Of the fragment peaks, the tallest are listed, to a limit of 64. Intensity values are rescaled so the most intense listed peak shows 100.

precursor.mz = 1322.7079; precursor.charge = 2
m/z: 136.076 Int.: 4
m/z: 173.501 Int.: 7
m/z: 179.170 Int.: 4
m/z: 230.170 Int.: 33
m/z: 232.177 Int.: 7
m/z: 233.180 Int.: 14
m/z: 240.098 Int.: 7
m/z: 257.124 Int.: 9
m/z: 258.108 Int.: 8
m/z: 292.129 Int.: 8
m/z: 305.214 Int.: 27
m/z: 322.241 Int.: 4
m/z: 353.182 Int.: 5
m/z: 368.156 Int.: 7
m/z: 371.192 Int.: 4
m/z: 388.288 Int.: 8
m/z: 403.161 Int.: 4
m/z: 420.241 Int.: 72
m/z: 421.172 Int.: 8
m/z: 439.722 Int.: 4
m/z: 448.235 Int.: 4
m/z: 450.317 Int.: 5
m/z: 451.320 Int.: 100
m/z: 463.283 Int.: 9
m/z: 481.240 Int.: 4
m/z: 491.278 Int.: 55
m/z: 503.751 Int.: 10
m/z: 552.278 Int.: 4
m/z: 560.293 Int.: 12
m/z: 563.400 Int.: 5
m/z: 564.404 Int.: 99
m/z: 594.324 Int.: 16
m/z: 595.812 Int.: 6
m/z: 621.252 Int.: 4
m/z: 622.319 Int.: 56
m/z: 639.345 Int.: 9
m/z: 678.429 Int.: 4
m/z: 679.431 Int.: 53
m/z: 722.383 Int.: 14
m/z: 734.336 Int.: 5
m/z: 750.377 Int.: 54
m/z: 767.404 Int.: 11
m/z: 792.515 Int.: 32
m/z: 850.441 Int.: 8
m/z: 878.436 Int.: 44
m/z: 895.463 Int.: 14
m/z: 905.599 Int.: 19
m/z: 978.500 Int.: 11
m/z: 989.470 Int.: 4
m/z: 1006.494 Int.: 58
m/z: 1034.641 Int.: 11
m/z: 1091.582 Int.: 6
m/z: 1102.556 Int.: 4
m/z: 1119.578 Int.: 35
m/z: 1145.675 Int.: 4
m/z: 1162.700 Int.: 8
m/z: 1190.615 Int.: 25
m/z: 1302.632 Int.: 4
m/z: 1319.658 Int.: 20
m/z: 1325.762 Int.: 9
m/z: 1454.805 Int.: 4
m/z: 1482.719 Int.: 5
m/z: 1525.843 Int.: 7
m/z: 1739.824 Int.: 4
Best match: (+304.21)-DAMQQQLAEYQELLDIK(+304.21) (firm)
PTMs: a TMTpro tag on the N-terminus and a TMTpro tag on K17 | Formula: C104[13C]14H192N24[15N]4O37S | Calculated mass: 2643.4075 Da | Precursor mass error: -2.4 ppm | Explained intensity: 83% | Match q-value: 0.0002 | Taxon: Rattus norvegicus
Peak labels:
m/z: 136.076 Int.: 4 <immonium Y>
m/z: 173.501 Int.: 7 <?>
m/z: 179.170 Int.: 4 <?>
m/z: 230.170 Int.: 33 <?>
m/z: 232.177 Int.: 7 <?>
m/z: 233.180 Int.: 14 <?>
m/z: 240.098 Int.: 7 <internal QE-H2O>
m/z: 257.124 Int.: 9 <internal QQ>
m/z: 258.108 Int.: 8 <internal QE>
m/z: 292.129 Int.: 8 <internal YQ>
m/z: 305.214 Int.: 27 <tag ion>
m/z: 322.241 Int.: 4 <?>
m/z: 353.182 Int.: 5 <internal QEL-H2O>
m/z: 368.156 Int.: 7 <?>
m/z: 371.192 Int.: 4 <internal QEL>
m/z: 388.288 Int.: 8 <?>
m/z: 403.161 Int.: 4 <internal EYQ-H2O>
m/z: 420.241 Int.: 72 <b1>
m/z: 421.172 Int.: 8 <internal EYQ>
m/z: 439.722 Int.: 4 <?>
m/z: 448.235 Int.: 4 <?>
m/z: 450.317 Int.: 5 <?>
m/z: 451.320 Int.: 100 <y1>
m/z: 463.283 Int.: 9 <a2>
m/z: 481.240 Int.: 4 <?>
m/z: 491.278 Int.: 55 <b2>
m/z: 503.751 Int.: 10 <?>
m/z: 552.278 Int.: 4 <?>
m/z: 560.293 Int.: 12 <?>
m/z: 563.400 Int.: 5 <?>
m/z: 564.404 Int.: 99 <y2>
m/z: 594.324 Int.: 16 <a3>
m/z: 595.812 Int.: 6 <?>
m/z: 621.252 Int.: 4 <?>
m/z: 622.319 Int.: 56 <b3>
m/z: 639.345 Int.: 9 <?>
m/z: 678.429 Int.: 4 <?>
m/z: 679.431 Int.: 53 <y3>
m/z: 722.383 Int.: 14 <a4>
m/z: 734.336 Int.: 5 <?>
m/z: 750.377 Int.: 54 <b4>
m/z: 767.404 Int.: 11 <?>
m/z: 792.515 Int.: 32 <y4>
m/z: 850.441 Int.: 8 <a5>
m/z: 878.436 Int.: 44 <b5>
m/z: 895.463 Int.: 14 <?>
m/z: 905.599 Int.: 19 <y5>
m/z: 978.500 Int.: 11 <a6>
m/z: 989.470 Int.: 4 <b6-NH3>
m/z: 1006.494 Int.: 58 <b6>
m/z: 1034.641 Int.: 11 <y6>
m/z: 1091.582 Int.: 6 <a7>
m/z: 1102.556 Int.: 4 <b7-NH3>
m/z: 1119.578 Int.: 35 <b7>
m/z: 1145.675 Int.: 4 <y7-NH3>
m/z: 1162.700 Int.: 8 <y7>
m/z: 1190.615 Int.: 25 <b8>
m/z: 1302.632 Int.: 4 <b9-NH3>
m/z: 1319.658 Int.: 20 <b9>
m/z: 1325.762 Int.: 9 <y8>
m/z: 1454.805 Int.: 4 <y9>
m/z: 1482.719 Int.: 5 <b10>
m/z: 1525.843 Int.: 7 <y10>
m/z: 1739.824 Int.: 4 <b12>

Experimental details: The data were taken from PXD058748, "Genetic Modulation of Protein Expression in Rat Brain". Sample source (organism): Rattus norvegicus. Conditions of this sample: material: whole brain. Protein digestion was performed with trypsin. Fragmentation was carried out by HCD, with Orbitrap Fusion as the instrument.